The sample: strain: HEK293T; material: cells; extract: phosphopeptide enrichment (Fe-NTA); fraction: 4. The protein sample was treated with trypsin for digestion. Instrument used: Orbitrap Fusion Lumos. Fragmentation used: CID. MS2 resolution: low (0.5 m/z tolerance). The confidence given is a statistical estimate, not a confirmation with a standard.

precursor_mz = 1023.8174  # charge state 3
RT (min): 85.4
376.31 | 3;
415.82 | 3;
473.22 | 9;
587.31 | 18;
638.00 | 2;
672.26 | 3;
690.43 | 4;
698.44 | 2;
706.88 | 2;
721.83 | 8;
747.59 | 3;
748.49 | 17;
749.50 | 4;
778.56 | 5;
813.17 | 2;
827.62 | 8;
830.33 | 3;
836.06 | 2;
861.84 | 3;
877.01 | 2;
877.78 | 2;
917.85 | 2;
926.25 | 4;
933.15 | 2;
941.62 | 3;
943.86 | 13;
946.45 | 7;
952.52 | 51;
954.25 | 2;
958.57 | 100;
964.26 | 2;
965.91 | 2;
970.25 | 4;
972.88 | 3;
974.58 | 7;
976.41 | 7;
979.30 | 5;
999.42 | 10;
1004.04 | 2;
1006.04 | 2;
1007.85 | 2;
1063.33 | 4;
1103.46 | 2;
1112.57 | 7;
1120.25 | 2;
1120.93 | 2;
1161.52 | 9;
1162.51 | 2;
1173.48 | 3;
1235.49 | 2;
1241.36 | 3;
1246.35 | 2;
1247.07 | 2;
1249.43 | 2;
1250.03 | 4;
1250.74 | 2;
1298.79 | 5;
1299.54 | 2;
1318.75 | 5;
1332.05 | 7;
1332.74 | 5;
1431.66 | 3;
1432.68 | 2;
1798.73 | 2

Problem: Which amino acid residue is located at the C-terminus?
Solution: That is lysine (K).

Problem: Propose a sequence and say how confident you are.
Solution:
1) [TMT6plex]-QDK[TMT6plex]PMDTS[Phospho]VLS[Phospho]EEGGEPFQK[TMT6plex] (85%)
2) [TMT6plex]-QDK[TMT6plex]PMDT[Phospho]SVLS[Phospho]EEGGEPFQK[TMT6plex] (15%)

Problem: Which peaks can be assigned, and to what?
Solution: 587.31 b6++ | 748.49 y4 | 473.22 b2 | 1161.52 b16++ or b17-H3PO4++ | 721.83 b9-H3PO4++ or b8++ | 827.62 b10++ | 1112.57 b16-H3PO4++ | 974.58 y7-NH3 | 1298.79 b19-H3PO4++ | 778.56 b10-H3PO4++ | 1318.75 y10-H3PO4 | 749.50 y4 iso1 | 861.84 b11-H3PO4++ | 672.26 b8-H3PO4++ | 376.31 y1 | 1173.48 b6 | 415.82 b3++ | 1431.66 y11-H3PO4 | 1798.73 y14-H3PO4 | 1432.68 y11-H3PO4 iso1

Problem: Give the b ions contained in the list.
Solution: b2, b3, b6 and b10.

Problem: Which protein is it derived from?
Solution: TP53-binding protein 1 (TP53BP1, Q12888), residues 388 to 407.